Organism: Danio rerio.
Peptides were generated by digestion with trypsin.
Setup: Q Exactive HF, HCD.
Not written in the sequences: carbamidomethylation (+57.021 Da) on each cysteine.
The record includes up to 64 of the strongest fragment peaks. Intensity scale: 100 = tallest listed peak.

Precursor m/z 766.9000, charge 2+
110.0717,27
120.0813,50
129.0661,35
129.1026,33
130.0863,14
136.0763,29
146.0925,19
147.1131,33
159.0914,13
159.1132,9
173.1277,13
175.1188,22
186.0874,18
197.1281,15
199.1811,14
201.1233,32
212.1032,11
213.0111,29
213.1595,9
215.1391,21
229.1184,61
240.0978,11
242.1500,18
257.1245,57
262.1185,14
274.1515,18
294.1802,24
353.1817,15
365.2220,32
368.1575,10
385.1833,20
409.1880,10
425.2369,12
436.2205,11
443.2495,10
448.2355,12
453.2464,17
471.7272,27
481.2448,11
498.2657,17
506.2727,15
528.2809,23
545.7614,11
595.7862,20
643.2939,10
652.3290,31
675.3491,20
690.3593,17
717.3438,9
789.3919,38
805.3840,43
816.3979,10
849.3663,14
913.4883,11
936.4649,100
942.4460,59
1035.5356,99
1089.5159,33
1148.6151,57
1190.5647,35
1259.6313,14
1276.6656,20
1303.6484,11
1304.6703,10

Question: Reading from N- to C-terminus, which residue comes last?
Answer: K = lysine.

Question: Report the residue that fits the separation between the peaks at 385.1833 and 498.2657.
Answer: Spacing 113.0824 -> leucine or isoleucine (L/I), residue mass 113.0841.

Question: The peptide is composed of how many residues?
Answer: Peptide length = 13 residues.

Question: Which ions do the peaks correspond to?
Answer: [(147.1131, "y1"), (294.1802, "y2"), (365.2220, "y3"), (528.2809, "y4"), (675.3491, "y5"), (789.3919, "y6"), (936.4649, "y7"), (1035.5356, "y8"), (1148.6151, "y9"), (1276.6656, "y10"), (129.0661, "b2"), (257.1245, "b3"), (385.1833, "b4"), (498.2657, "b5"), (129.1026, "y1-H2O"), (130.0863, "y1-NH3"), (1259.6313, "y10-NH3"), (240.0978, "b3-NH3"), (368.1575, "b4-NH3"), (481.2448, "b5-NH3"), (186.0874, "internal GQ"), (213.1595, "internal LV"), (242.1500, "internal QL"), (262.1185, "internal FN"), (409.1880, "internal FNF"), (120.0813, "immonium F"), (136.0763, "immonium Y")]

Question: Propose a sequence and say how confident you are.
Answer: AGQQLVFNFYAFK (99%)

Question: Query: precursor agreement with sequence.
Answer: The theoretical m/z is 766.8985, which gives an error of +2.0 ppm.

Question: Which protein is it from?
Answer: Ankyrin-3 isoform X1 (ank3b, A0AC58GX00), residues 1396 to 1408.